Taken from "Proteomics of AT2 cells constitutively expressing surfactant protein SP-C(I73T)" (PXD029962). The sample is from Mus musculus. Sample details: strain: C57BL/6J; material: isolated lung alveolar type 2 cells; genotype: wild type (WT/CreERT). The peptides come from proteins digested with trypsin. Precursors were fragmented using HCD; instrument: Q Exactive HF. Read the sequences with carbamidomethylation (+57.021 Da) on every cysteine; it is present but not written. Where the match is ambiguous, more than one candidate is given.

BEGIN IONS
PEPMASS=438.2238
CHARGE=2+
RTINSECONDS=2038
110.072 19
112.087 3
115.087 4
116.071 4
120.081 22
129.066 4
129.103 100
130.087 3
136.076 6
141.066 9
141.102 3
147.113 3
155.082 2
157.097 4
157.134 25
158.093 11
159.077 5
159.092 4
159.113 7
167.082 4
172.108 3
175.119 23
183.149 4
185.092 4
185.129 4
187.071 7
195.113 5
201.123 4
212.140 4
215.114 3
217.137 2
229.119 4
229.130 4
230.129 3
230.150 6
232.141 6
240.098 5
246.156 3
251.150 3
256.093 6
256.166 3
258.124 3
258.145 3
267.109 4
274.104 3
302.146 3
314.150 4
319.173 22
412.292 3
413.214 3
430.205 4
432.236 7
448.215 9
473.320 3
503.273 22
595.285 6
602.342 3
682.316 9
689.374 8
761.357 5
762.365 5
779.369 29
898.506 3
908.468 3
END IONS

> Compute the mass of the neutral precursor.
A neutral mass of 874.433 Da follows from (m/z − 1.00728) × 2.

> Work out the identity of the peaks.
175.119  y1
503.273  y4
158.093  y1-NH3
689.374  y6
432.236  y3
187.071  b2
256.093  b3-H2O
159.077  a2
159.092  immonium W
229.130  y2-NH3
602.342  y5
258.145  SVA internal
246.156  y2
274.104  b3
112.087  immonium R-NH3

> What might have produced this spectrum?
ADSVAWAR
Confidence in the match: confident, 99%
Other candidates: none close
Likely interfering peptide: AIKVEQATKPSFESGR (4+), giving b2 185.129, y2 232.141, y3 319.173, b4 412.292, y4 448.215, y5 595.285, y6 682.316, y7 779.369